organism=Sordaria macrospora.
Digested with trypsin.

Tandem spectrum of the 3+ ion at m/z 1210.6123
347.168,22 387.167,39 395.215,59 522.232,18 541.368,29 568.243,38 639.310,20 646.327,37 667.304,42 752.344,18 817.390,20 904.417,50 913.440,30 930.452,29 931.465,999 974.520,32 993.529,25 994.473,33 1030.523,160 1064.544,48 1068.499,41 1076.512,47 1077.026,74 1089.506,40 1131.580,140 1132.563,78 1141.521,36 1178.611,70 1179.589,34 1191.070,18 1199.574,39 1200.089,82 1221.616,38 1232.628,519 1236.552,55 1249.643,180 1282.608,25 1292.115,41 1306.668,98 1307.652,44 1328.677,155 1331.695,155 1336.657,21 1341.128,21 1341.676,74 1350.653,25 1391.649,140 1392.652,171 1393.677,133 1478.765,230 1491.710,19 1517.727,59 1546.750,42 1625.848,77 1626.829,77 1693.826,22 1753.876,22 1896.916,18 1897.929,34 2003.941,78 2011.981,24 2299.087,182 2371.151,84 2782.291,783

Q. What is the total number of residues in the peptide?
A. 34 residues in total.

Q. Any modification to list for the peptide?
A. No, none.

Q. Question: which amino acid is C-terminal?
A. The residue is arginine (R).

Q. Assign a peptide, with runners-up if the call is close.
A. HTRPGLLSMANAGPNTNGSQFFVTTVPTSWLDGR (strong)

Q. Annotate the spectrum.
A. 347.168 [y3] | 395.215 [b3] | 646.327 [y5] | 817.390 [y7-NH3] | 913.440 [y8-H2O] | 930.452 [b19-NH3^2] | 931.465 [y8] | 993.529 [b9] | 994.473 [b20-NH3^2] | 1030.523 [y9] | 1076.512 [b21^2] | 1131.580 [y10] | 1178.611 [b11] | 1191.070 [y22^2] | 1199.574 [b23^2] | 1232.628 [y11] | 1249.643 [b12] | 1292.115 [b25-NH3^2] | 1306.668 [b13] | 1331.695 [y12] | 1341.676 [b26-NH3^2] | 1478.765 [y13] | 1625.848 [y14] | 1753.876 [y15] | 1897.929 [y17] | 2011.981 [y18] | 2299.087 [b22]

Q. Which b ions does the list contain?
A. b3, b9, b11, b12, b13, b21, b22 and b23.